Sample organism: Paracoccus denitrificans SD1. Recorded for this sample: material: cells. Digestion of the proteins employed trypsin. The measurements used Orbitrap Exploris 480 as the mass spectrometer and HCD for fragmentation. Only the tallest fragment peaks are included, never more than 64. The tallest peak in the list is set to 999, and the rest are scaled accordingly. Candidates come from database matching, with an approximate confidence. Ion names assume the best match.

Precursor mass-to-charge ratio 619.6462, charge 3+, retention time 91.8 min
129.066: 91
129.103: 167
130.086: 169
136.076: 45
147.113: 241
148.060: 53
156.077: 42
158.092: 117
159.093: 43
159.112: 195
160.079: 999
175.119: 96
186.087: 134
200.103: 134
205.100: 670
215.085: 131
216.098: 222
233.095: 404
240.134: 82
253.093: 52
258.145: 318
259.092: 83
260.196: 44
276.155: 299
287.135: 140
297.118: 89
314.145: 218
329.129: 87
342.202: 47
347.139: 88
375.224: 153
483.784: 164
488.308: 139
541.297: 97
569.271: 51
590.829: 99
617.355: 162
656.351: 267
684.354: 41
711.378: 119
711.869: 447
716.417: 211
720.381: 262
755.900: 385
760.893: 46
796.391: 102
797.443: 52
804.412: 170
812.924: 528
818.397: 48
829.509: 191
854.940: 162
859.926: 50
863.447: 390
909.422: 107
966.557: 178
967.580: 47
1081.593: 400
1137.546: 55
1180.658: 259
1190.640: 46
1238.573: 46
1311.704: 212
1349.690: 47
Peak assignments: y1-H2O = 129.103 | y1-NH3 = 130.086 | y1 = 147.113 | int NA-CO = 158.092 | int NA = 186.087 | int AQ = 200.103 | a2 = 205.100 | b2-H2O = 215.085 | int TN = 216.098 | b2 = 233.095 | int DH = 253.093 | y2-H2O = 258.145 | y2 = 276.155 | int TNA = 287.135 | int NAQ = 314.145 | b3-H2O = 329.129 | int IVE = 342.202 | b3 = 347.139 | y3 = 375.224 | y8++ = 483.784 | y4 = 488.308 | y9++ = 541.297 | y10++ = 590.829 | y5 = 617.355 | y11++ = 656.351 | y12-H2O++ = 711.378 | y12-NH3++ = 711.869 | y6 = 716.417 | y12++ = 720.381 | y13++ = 755.900 | y14-NH3++ = 804.412 | y14++ = 812.924 | y7 = 829.509 | y15-NH3++ = 854.940 | y15++ = 863.447 | y8 = 966.557 | y9 = 1081.593 | y10 = 1180.658 | y11 = 1311.704
Hits:
1. MTNAQMVDHIVELVEK	0.99
PTMs: none
Elemental formula: C79H133N21O26S2
Precursor error: -0.2 ppm
Share of listed intensity explained: 77%
Protein match: 4-hydroxy-3-methylbut-2-en-1-yl diphosphate synthase (flavodoxin) (ispG, A1B323)
Position in protein: 345-360
Protein's organism: Paracoccus denitrificans
Measured neutral mass: 1855.917 Da
Residues the ladder does not order: none